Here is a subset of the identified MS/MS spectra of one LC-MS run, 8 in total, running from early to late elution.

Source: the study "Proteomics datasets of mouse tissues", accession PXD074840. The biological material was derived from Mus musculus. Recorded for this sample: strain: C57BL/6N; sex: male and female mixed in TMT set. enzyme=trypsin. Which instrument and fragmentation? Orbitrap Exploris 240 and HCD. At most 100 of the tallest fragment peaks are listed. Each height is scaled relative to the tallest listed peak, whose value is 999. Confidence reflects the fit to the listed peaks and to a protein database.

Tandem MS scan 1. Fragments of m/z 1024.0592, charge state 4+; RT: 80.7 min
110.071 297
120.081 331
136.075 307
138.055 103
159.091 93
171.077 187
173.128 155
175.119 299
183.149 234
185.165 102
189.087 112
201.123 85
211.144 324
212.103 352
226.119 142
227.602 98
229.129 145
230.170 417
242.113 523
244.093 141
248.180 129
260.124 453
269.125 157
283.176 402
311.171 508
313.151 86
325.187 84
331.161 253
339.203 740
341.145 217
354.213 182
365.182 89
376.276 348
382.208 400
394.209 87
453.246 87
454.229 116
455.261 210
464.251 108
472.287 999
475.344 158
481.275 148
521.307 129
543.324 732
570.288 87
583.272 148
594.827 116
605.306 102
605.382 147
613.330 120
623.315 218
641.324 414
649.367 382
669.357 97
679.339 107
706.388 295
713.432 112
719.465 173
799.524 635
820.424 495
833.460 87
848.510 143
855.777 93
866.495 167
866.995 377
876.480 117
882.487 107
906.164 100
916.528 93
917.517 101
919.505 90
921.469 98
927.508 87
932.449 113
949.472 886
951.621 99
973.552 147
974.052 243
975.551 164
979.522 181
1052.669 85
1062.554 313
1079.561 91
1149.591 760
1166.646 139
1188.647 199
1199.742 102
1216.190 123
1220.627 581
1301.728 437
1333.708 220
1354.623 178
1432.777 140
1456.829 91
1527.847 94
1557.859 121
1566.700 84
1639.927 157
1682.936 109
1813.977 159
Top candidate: TSAAPGGVPLQPQDLEFTK(tmt)LPNGLVIASLENYAPLSR (highly likely)
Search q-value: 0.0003 | Observed mass: 4092.208 Da | Residues whose order the peaks leave open: T1-S2, P5-V8, P9-Q11, P12-L20, P21-L24, P34-S36
Ion assignments:
y1	175.119
y4	472.287
y5	543.324
y6	706.388
y7	820.424
y8	949.472
y9	1062.554
y10	1149.591
y11	1220.627
y12	1333.708
y13	1432.777
y17	1813.977
y26²⁺	1557.859
b2	189.087
b3	260.124
b4	331.161
b8	641.324
b11	979.522
y4-NH3	455.261
y8-NH3	932.449
y14-H2O	1527.847
b2-H2O	171.077
b3-H2O	242.113
b4-H2O	313.151
b8-H2O	623.315
a8	613.330
int SL-CO	173.128
int PL-CO	183.149
int SL	201.123
int PL	211.144
int PN	212.103
int QP	226.119
int QD	244.093
int PNG	269.125
int PGGV	311.171
int LPN	325.187
int PLQ	339.203
int PQD	341.145
int LPNG	382.208
int PQDL	454.229
int PNGLV	481.275
int PGGVPL	521.307
int PQDLE	583.272
int PLQPQD	679.339
int FTK(tmt)L	719.465
Imm-F	120.081
Imm-Y	136.075
tag ion	230.170

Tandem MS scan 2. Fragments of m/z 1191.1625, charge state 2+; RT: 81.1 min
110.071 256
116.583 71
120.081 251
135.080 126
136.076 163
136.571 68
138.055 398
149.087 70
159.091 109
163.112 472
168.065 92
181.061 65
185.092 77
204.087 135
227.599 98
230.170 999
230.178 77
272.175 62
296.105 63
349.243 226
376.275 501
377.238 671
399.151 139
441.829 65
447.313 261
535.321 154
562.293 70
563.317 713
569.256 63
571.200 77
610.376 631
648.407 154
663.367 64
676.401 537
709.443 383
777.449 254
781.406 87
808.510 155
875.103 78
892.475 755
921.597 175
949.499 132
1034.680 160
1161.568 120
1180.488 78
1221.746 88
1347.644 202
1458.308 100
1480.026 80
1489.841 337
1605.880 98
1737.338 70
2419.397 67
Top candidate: (tmt)-FWITN(deam)GPDADILVVYAK(tmt) (almost certain)
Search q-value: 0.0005 | Observed mass: 2380.310 Da | Residues whose order the peaks leave open: P7-D8, A9-D10
Ion assignments:
y1	376.275
y2	447.313
y3	610.376
y4	709.443
y5	808.510
y6	921.597
y7	1034.680
y12	1489.841
b1	377.238
b2	563.317
b3	676.401
b4	777.449
b5	892.475
b6	949.499
b8	1161.568
b10	1347.644
a1	349.243
a2	535.321
a3	648.407
int PDAD	399.151
Imm-F	120.081
Imm-Y	136.076
Imm-W	159.091
tag ion	230.170

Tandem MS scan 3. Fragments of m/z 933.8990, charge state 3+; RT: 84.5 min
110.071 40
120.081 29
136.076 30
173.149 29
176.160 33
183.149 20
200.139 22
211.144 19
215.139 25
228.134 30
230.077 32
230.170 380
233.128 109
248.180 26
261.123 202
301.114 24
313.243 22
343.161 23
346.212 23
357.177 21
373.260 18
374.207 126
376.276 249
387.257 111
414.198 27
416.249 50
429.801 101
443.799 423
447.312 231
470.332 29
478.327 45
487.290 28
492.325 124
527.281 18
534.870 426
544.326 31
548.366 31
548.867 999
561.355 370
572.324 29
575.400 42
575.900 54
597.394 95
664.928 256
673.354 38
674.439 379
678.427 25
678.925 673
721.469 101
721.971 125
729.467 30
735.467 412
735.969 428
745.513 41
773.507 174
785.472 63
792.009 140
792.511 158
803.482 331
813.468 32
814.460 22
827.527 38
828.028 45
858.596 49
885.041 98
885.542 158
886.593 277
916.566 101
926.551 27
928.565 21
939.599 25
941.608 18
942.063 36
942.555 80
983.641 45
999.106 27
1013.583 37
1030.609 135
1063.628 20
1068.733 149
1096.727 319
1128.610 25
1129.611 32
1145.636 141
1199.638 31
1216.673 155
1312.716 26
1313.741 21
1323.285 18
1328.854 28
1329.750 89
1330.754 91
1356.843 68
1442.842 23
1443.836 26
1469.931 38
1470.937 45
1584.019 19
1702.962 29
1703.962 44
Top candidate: (tmt)-WK(tmt)LPIPYILADNLELNAK(tmt) selected as M+1 (almost certain)
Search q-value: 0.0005 | Observed mass: 2798.675 Da (M+1 peak) | Residues whose order the peaks leave open: none
Ion assignments:
y1	376.276
y2	447.312
y3	561.355
y4	674.439
y5	803.482
y6	916.566
y7	1030.609
y8	1145.636
y9	1216.673
y10	1329.750
y11	1442.842
y13	1702.962
y16²⁺	1013.583
b1	416.249
b2	773.507
b2²⁺	387.257
b3	886.593
b3²⁺	443.799
b4	983.641
b4²⁺	492.325
b5	1096.727
b5²⁺	548.867
b6²⁺	597.394
b7	1356.843
b7²⁺	678.925
b8	1469.931
b8²⁺	735.467
b9²⁺	792.009
b10²⁺	827.527
b11²⁺	885.041
b12²⁺	942.063
y3-NH3	544.326
y5-H2O	785.472
y8-NH3	1128.610
y9-NH3	1199.638
a2	745.513
a3	858.596
a5	1068.733
a7	1328.854
int LP-CO	183.149
int NL-CO	200.139
int LP	211.144
int NL	228.134
int DN	230.077
int PY-CO	233.128
int PY	261.123
int ADN	301.114
int DNL	343.161
int NLE	357.177
int IPY	374.207
int LADN	414.198
int IPYI	487.290
int PYILAD	673.354
Imm-Y	136.076
tag ion	230.170
b8²⁺+i	735.969
b9²⁺+i	792.511
b10²⁺+i	828.028
b11²⁺+i	885.542
y8-NH3+i	1129.611
y10+i	1330.754
y11+i	1443.836
b8+i	1470.937
y13+i	1703.962

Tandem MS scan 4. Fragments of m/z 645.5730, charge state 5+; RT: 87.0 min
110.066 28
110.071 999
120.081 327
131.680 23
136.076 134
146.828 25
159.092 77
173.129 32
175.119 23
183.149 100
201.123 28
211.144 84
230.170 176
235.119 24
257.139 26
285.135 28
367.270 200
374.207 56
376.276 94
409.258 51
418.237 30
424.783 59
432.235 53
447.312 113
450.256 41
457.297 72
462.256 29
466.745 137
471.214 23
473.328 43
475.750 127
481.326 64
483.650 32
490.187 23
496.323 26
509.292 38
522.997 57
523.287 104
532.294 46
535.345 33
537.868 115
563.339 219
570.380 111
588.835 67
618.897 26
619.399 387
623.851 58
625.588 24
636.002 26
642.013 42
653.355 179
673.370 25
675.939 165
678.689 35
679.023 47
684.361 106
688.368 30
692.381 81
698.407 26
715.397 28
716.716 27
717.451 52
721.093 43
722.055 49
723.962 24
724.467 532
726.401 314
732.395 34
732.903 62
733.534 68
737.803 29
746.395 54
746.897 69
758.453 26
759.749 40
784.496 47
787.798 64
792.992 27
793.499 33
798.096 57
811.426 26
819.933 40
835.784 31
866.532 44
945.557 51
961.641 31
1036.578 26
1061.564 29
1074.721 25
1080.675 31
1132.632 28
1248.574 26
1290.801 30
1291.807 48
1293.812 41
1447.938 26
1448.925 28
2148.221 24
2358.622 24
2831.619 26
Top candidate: (tmt)-YGLYHSLLEWFHPLYLLDK(tmt)K(tmt) selected as M+1 (almost certain)
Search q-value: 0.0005 | Observed mass: 3222.829 Da (M+1 peak) | Residues whose order the peaks leave open: Y1-G2
Ion assignments:
y1	376.276
y2	733.534
y2²⁺	367.270
y3²⁺	424.783
y4	961.641
y4²⁺	481.326
y5	1074.721
y5²⁺	537.868
y6²⁺	619.399
y7²⁺	675.939
y8	1447.938
y8²⁺	724.467
y9²⁺	792.992
y10²⁺	866.532
y14³⁺	758.453
b2	450.256
b3	563.339
b4	726.401
b5²⁺	432.235
b6²⁺	475.750
b7²⁺	532.294
b8²⁺	588.835
b9²⁺	653.355
b10²⁺	746.395
b11²⁺	819.933
b6-H2O²⁺	466.745
b7-H2O²⁺	523.287
a3	535.345
a4	698.407
int SL-CO	173.129
int PL-CO	183.149
int SL	201.123
int PL	211.144
int HP	235.119
int FH-CO	257.139
int FH	285.135
int PLY	374.207
int WFH	471.214
Imm-H	110.071
Imm-F	120.081
Imm-Y	136.076
Imm-W	159.092
tag ion	230.170
b10²⁺+i	746.897
y9²⁺+i	793.499

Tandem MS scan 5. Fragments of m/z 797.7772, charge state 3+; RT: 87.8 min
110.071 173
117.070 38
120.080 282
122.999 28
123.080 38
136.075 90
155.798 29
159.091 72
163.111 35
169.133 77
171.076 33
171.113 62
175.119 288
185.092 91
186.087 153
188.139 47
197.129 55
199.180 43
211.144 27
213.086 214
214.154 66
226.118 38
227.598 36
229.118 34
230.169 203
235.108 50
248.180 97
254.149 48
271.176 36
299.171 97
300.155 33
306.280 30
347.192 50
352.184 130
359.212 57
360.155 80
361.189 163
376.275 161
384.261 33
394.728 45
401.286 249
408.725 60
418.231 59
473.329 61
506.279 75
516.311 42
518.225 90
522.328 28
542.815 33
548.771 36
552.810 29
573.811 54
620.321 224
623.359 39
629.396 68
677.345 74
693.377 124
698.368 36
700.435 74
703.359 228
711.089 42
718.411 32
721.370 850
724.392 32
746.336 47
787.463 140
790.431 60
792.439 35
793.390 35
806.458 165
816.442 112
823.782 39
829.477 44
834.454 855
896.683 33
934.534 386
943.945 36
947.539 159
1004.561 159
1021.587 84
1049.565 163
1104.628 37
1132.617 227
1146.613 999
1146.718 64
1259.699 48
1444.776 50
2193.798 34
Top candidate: (tmt)-EFNTIIGQLPDFSAIDLIR (almost certain)
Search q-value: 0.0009 | Observed mass: 2390.310 Da | Residues whose order the peaks leave open: none
Ion assignments:
y1	175.119
y3	401.286
y4	516.311
y5	629.396
y6	700.435
y7	787.463
y8	934.534
y9	1049.565
y10	1146.613
y10²⁺	573.811
y11	1259.699
y13	1444.776
b1	359.212
b2	506.279
b3	620.321
b4	721.370
b5	834.454
b6	947.539
b7	1004.561
b8	1132.617
y2-NH3	271.176
y3-NH3	384.261
b4-H2O	703.359
b5-H2O	816.442
a4	693.377
a5	806.458
a8	1104.628
int IG	171.113
int PD-CO	185.092
int GQ	186.087
int LP	211.144
int PD	213.086
int ID	229.118
int FS	235.108
int IGQ	299.171
int AID	300.155
int PDF	360.155
int PDFSA	518.225
Imm-F	120.080
tag ion	230.169

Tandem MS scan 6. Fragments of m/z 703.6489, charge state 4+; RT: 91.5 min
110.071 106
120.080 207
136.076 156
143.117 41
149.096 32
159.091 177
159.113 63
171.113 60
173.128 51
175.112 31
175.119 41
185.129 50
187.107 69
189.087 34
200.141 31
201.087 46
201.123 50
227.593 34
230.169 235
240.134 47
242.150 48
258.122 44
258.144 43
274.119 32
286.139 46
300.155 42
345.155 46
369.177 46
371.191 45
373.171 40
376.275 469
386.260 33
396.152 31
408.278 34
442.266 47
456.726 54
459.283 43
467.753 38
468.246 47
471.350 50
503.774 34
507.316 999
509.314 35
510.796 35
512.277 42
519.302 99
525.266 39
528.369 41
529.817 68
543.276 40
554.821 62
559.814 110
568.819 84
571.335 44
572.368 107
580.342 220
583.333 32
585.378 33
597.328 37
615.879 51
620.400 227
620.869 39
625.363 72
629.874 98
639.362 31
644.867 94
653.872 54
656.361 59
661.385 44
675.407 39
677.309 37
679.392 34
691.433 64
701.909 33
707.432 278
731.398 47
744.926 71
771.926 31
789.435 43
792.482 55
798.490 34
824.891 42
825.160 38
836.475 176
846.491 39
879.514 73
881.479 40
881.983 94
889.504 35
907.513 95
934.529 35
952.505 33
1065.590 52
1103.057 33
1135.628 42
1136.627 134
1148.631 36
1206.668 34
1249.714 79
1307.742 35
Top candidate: LK(tmt)GYTSWAIGLSVADLAESIMK(tmt) (almost certain)
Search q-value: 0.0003 | Observed mass: 2810.566 Da | Residues whose order the peaks leave open: L1-K2, L11-V13, D15-L16
Ion assignments:
y1	376.275
y2	507.316
y3	620.400
y4	707.432
y5	836.475
y6	907.513
y8	1135.628
y9	1206.668
b2	471.350
b3	528.369
b4	691.433
b5	792.482
b6	879.514
b7	1065.590
b8	1136.627
b8²⁺	568.819
b9	1249.714
b9²⁺	625.363
b10²⁺	653.872
y6-H2O	889.504
b8-H2O²⁺	559.814
b10-H2O²⁺	644.867
b12-H2O²⁺	744.926
int IG-CO	143.117
int SV-CO	159.113
int IG	171.113
int LS-CO	173.128
int AI	185.129
int SV	187.107
int TS	189.087
int AE	201.087
int LS	201.123
int GLS-H2O	240.134
int AIG	242.150
int WA	258.122
int GLS	258.144
int SW	274.119
int VAD	286.139
int ADL	300.155
int SWA	345.155
int ADLA	371.191
int SVAD	373.171
Imm-Y	136.076
Imm-W	159.091
tag ion	230.169

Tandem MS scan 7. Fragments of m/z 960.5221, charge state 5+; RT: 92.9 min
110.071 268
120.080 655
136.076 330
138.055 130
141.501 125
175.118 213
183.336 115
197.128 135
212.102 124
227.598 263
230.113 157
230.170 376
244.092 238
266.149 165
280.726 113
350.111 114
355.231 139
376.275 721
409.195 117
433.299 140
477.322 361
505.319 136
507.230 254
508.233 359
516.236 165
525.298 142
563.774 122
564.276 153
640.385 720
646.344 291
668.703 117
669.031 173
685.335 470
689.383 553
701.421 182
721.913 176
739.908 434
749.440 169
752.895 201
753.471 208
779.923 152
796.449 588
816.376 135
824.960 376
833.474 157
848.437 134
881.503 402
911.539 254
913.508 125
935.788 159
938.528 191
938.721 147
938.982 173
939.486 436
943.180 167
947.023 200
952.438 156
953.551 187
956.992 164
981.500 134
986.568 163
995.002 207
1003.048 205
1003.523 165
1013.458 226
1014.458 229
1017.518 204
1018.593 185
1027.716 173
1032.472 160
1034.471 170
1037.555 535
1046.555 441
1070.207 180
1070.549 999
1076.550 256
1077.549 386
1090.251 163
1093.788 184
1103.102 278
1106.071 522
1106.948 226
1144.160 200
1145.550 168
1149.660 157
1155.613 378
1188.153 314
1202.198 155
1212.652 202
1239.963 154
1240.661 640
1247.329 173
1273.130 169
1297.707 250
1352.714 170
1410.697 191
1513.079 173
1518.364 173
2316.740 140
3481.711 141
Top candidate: (tmt)-VMADNPK(tmt)YTIGLNESLLGIVAPFWFK(tmt)DMYVNTIGHR selected as M+1 (highly likely)
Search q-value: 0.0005 | Observed mass: 4797.574 Da (M+1 peak) | Residues whose order the peaks leave open: V1-D4, N5-Y8, I10-G11, P22-Y29, V30-H35
Ion assignments:
y1	175.118
y7	796.449
y7³⁺	266.149
y15²⁺	1070.549
y16²⁺	1106.071
y17²⁺	1155.613
y19²⁺	1240.661
b4	646.344
b8²⁺	689.383
b9²⁺	739.908
b11²⁺	824.960
b12²⁺	881.503
b13²⁺	938.528
b14²⁺	1003.048
b15²⁺	1046.555
b16²⁺	1103.102
b18²⁺	1188.153
y13-H2O²⁺	939.486
b15-H2O²⁺	1037.555
Imm-H	110.071
Imm-F	120.080
Imm-Y	136.076
tag ion	230.170

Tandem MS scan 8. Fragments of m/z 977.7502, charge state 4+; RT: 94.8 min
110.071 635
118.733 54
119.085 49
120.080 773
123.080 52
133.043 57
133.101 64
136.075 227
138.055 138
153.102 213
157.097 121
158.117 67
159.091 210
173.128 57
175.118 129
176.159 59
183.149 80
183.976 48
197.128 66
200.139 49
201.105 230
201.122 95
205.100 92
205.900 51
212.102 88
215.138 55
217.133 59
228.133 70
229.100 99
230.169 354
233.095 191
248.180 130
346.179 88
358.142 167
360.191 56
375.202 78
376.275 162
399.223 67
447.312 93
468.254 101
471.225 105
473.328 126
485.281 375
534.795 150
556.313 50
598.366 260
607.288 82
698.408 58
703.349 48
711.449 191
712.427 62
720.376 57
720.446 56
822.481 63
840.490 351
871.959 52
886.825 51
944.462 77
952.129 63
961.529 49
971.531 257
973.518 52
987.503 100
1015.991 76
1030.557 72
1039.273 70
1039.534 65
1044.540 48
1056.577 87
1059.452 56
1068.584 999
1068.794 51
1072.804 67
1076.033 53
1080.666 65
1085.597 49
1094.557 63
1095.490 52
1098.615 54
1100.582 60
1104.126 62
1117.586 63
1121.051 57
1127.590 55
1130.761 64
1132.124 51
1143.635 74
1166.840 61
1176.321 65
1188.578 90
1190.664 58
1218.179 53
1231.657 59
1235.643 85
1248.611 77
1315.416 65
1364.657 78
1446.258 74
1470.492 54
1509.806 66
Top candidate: TMLFNIHSLEWDK(tmt)ELC(cam)EFFGIPMEILPNVR (highly likely)
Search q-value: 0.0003 | Observed mass: 3906.972 Da | Residues whose order the peaks leave open: T1-M2, F4-N5, H7-S8, L9-E14, L15-E17, F18-I21, P27-V29
Ion assignments:
y1	175.118
y4	485.281
y5	598.366
y6	711.449
y7	840.490
y8	971.531
y9	1068.584
y9²⁺	534.795
b2	233.095
b3	346.179
b5	607.288
b6	720.376
b8	944.462
b14²⁺	987.503
b17²⁺	1188.578
y4-NH3	468.254
y7-H2O	822.481
b6-NH3	703.349
b9-H2O	1039.534
a2	205.100
int SL-CO	173.128
int NI-CO	200.139
int PM-CO	201.105
int SL	201.122
int PN	212.102
int NI	228.133
int PM	229.100
int PME	358.142
int LFN	375.202
int IPME	471.225
Imm-H	110.071
Imm-F	120.080
Imm-C(cam)	133.043
Imm-W	159.091
tag ion	230.169